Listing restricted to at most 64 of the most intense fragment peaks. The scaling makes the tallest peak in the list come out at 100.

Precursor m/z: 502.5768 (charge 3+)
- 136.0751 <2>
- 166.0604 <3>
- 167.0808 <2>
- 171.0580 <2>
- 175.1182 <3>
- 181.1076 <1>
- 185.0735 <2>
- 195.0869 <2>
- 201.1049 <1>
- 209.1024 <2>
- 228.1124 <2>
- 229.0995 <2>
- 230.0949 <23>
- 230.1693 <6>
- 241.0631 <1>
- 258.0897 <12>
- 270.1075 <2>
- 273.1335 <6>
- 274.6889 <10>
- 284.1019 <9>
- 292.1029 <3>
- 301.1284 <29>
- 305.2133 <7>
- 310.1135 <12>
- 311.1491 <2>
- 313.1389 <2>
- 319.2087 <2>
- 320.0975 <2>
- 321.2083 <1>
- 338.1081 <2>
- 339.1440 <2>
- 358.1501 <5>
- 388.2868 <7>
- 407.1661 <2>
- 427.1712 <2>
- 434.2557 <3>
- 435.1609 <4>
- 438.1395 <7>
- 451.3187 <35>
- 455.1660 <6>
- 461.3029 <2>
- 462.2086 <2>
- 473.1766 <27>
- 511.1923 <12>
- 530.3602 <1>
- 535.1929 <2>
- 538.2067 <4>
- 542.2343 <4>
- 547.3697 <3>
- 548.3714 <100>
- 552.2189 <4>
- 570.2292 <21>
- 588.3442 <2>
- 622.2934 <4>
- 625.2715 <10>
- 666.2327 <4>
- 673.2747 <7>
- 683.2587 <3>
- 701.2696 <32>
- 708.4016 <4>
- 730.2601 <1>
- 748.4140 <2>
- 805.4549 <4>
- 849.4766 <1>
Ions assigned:
ion	m/z
Y immonium	136.0751
int HG	195.0869
int PM-CO	201.1049
int PM	229.0995
int PC[+57.0215]-CO	230.0949
int PC[+57.0215]	258.0897
int GDP	270.1075
a2+	273.1335
y2++	274.6889
b2+	301.1284
intact tag	305.2133
int HGD	310.1135
b3+	358.1501
int HGDP	407.1661
y1+	451.3187
b4-H2O+	455.1660
b4+	473.1766
y2-H2O+	530.3602
a5+	542.2343
y2+	548.3714
b5-H2O+	552.2189
b5+	570.2292
a6+	673.2747
b6-H2O+	683.2587
b6+	701.2696
y3+	708.4016
y4+	805.4549
Best candidate: YHGDPMPC[+57.0215]PK[+304.2071]
Reliability: 0.99
Precursor error: -2.8 ppm
Explained intensity: 75%
Cleavages seen: 8 of 9
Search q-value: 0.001
Source protein: Complement C1s subcomponent (C1S, P09871)
Residues: 287-296
Precursor neutral mass: 1504.709 Da
Order not shown by the fragments: Y1-H2

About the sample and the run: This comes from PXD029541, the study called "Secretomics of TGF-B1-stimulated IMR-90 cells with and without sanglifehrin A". Organism: Homo sapiens. Conditions of this sample: strain: IMR-90; material: lung fibroblast culture supernatant (secretome); method: TMT multiplexed, Orbitrap Fusion Lumos; extract: tryptic peptides. Proteins were proteolysed with trypsin.